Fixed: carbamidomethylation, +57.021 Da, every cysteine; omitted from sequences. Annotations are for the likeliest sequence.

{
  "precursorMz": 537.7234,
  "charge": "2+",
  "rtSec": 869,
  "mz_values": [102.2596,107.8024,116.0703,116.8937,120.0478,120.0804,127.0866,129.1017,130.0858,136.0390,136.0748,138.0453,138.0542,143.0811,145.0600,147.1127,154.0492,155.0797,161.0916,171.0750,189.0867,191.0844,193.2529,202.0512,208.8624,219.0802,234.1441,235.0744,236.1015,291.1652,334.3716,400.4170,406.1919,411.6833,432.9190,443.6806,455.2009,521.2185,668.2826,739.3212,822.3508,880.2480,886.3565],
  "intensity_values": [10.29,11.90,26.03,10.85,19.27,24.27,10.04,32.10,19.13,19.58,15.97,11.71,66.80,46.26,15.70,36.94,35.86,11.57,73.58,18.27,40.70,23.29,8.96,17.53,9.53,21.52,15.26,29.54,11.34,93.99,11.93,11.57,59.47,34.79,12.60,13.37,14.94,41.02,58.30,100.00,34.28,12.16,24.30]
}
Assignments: 147.1127 [y1 +K] | 234.1441 [y2 +S] | 291.1652 [y3 +G] | 406.1919 [y4 +D] | 521.2185 [y5 +D] | 668.2826 [y6 +F] | 739.3212 [y7 +A] | 886.3565 [y8 +M[Oxidation]] | 443.6806 [y8(2+)] | 189.0867 [b2 +TS] | 129.1017 [y1-H2O] | 130.0858 [y1-NH3] | 411.6833 [y8-CH4SO(2+)] | 171.0750 [b2-H2O] | 161.0916 [a2] | 145.0600 [GS internal] | 191.0844 [M[Oxidation]A-CO internal] | 219.0802 [M[Oxidation]A internal] | 235.0744 [SM[Oxidation] internal] | 120.0804 [imm(F)]
Putative peptide: TSM[Oxidation]AFDDGSK - firm, 99%
Modified residues: oxidation on M3 | Elemental formula: C43H67N11O19S | Theoretical neutral mass: 1073.4335 Da | Mass error: -1.2 ppm | Explained intensity: 64% | Precursor neutral mass: 1073.432 Da | Stretches of unproven order: T1-S2

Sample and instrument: The protease used was trypsin. The measurements used Q Exactive as the mass spectrometer and HCD for fragmentation.